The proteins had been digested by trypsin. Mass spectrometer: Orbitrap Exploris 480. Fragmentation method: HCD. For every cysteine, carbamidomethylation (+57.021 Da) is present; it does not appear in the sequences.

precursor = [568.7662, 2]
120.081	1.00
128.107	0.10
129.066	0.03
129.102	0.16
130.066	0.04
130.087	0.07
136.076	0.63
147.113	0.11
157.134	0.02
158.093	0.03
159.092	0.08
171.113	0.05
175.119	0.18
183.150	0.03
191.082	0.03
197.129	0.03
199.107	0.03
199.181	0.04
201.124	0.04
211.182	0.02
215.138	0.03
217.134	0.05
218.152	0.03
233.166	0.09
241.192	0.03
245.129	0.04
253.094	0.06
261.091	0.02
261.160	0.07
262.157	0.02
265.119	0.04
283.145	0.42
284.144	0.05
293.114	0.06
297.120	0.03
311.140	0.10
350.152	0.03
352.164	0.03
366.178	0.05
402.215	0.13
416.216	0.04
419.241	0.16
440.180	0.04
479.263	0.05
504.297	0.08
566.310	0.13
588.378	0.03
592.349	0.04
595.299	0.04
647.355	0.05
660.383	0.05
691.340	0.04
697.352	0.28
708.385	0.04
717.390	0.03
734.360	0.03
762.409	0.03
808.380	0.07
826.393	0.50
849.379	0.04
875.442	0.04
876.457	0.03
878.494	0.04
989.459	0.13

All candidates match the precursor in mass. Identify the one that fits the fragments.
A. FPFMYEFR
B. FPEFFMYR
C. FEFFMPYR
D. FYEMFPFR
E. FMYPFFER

Answer: D (FYEMFPFR). The number of matched b and y ions is 3 for A, 3 for B, 2 for C, 8 for D and 2 for E.

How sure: 0.99
Matched peaks:
- F immonium, 120.081
- Y immonium, 136.076
- y1-NH3, 158.093
- y1, 175.119
- FP-CO internal, 217.134
- FP internal, 245.129
- EM internal, 261.091
- YE-CO internal, 265.119
- a2, 283.145
- YE internal, 293.114
- b2, 311.140
- y3-NH3, 402.215
- y3, 419.241
- b3, 440.180
- y4, 566.310
- y5, 697.352
- y6-H2O, 808.380
- y6, 826.393
- y7, 989.459